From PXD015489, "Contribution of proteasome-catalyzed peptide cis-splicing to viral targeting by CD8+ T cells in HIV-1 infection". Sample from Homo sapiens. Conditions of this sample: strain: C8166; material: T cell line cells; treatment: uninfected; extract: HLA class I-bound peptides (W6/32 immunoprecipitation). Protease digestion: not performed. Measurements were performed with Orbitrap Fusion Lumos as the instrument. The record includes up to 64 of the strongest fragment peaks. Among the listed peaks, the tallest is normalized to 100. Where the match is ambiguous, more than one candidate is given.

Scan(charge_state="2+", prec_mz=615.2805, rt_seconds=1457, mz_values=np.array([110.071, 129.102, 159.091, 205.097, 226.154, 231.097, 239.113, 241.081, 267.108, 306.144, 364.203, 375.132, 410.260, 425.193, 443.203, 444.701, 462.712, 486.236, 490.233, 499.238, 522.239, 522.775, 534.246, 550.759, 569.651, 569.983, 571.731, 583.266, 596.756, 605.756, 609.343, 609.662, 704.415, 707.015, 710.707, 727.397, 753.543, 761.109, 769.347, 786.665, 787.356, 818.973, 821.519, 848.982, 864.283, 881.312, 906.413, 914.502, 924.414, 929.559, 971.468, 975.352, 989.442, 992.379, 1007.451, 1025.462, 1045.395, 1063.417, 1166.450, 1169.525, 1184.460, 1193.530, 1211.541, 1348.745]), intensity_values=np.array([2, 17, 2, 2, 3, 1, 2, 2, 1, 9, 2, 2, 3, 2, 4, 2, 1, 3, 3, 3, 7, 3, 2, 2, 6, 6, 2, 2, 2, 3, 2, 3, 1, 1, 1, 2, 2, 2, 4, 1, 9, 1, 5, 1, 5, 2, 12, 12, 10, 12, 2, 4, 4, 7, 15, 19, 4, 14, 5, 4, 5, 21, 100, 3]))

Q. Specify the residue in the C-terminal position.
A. It is tryptophan (W).

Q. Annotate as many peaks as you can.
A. y1 = 205.097, y2 = 306.144, y3 = 443.203, y5 = 727.397, y5²⁺ = 364.203, y7 = 971.468, y7²⁺ = 486.236, y8²⁺ = 550.759, b6 = 787.356, b7 = 924.414, b7²⁺ = 462.712, b8 = 1025.462, y3-H2O = 425.193, b2-H2O = 241.081, b6-H2O = 769.347, b7-H2O = 906.413, b8-H2O = 1007.451, a2 = 231.097, immonium H = 110.071, immonium W = 159.091

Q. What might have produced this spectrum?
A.
* EEEDRKHTW (very strong)

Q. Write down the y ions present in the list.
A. y1, y2, y3, y5, y7 and y8.

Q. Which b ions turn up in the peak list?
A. b6, b7 and b8.

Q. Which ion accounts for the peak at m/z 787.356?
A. The ion b6 accounts for m/z 787.356: the first 6 residues (EEEDRK), charge 1+.